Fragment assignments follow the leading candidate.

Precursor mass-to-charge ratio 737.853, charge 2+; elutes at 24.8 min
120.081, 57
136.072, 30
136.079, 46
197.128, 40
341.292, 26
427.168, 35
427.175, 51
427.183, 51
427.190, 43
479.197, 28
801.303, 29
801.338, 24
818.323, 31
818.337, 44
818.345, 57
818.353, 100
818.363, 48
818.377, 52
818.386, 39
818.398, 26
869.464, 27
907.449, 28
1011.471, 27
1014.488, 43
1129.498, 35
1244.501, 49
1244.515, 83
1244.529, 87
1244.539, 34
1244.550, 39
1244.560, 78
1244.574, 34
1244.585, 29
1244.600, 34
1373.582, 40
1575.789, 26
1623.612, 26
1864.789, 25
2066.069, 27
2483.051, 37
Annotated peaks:
427.19 → b3-NH3
801.34 → b6-NH3
818.35 → b6
1014.49 → b8
1129.50 → b9
1244.53 → b10
Top candidate: KEWQDMPVDDVI
Conf.: good
Close rivals: none close
Theoretical neutral mass: 1473.6810 Da; Share of listed intensity explained: 20%; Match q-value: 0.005; Source protein: Magnesium transporter NIPA2 (NIPA2, Q8N8Q9); Observed mass: 1473.691 Da; Order not fixed by the main ion series: K1-M6, P7-V8, V11-I12

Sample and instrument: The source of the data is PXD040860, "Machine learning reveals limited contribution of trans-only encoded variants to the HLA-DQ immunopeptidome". The origin of the sample is Homo sapiens. The sample: run type: fraction series; strain: IHW09004; material: HLA-homozygous B lymphoblastoid cells; medium: RPMI with 15% fetal bovine serum and sodium pyruvate; extract: HLA-DQ-bound peptides (SPVL3 antibody affinity eluate); fraction: RP-HPLC fraction 23. Peptides analyzed as is, no protease digest. Measured on TripleTOF 5600.